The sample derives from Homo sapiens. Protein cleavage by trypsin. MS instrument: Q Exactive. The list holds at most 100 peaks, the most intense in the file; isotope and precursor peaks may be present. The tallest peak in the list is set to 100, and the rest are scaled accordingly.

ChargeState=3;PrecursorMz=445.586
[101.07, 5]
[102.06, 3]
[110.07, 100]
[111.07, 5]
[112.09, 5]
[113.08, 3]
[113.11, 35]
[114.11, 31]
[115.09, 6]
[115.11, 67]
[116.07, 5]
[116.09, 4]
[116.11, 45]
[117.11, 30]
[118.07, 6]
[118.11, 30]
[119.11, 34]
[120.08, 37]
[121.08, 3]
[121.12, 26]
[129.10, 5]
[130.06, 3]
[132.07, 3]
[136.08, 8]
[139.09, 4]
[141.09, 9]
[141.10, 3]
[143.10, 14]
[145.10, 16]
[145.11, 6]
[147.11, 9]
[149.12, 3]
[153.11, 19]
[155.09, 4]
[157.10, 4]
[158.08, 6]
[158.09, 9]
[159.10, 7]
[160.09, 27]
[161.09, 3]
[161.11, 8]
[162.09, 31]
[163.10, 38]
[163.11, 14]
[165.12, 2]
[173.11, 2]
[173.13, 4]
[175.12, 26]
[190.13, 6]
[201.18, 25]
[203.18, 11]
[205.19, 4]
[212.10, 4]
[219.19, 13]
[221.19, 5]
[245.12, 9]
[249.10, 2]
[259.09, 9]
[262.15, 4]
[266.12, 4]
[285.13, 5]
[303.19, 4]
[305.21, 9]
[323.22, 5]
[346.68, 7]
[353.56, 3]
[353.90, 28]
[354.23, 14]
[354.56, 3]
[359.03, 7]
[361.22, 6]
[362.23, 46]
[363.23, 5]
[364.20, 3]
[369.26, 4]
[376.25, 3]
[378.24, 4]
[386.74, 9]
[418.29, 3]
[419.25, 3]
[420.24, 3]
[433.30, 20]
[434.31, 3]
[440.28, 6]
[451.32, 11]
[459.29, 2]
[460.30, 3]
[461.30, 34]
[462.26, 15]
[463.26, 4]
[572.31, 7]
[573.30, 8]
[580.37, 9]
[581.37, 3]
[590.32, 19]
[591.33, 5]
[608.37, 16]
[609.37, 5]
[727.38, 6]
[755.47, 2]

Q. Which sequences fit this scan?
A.
- (+304.21)-GVFHQTVSR (confidence 99%)

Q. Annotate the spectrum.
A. 101.07 [immonium Q], 110.07 [immonium H], 111.07 [immonium H iso1], 112.09 [immonium R-NH3], 113.11 [tag reporter], 114.11 [tag reporter], 115.11 [tag reporter], 116.11 [tag reporter], 117.11 [tag reporter], 118.11 [tag reporter], 119.11 [tag reporter], 121.12 [tag reporter], 158.09 [y1-NH3], 175.12 [y1], 245.12 [y2-NH3], 262.15 [y2], 361.22 [y3], 362.23 [b1], 363.23 [b1 iso1], 364.20 [y6++], 433.30 [a2], 434.31 [a2 iso1], 461.30 [b2], 462.26 [y4], 463.26 [y4 iso1], 572.31 [y5-H2O], 573.30 [y5-NH3], 580.37 [a3], 581.37 [a3 iso1], 590.32 [y5], 591.33 [y5 iso1], 608.37 [b3], 609.37 [b3 iso1], 727.38 [y6]

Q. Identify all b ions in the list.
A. b1, b2 and b3.

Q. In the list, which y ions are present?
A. y1, y2, y3, y4, y5 and y6.

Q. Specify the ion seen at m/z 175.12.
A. The annotation at m/z 175.12 is y1, which stands for the last residue (R), charge 1+.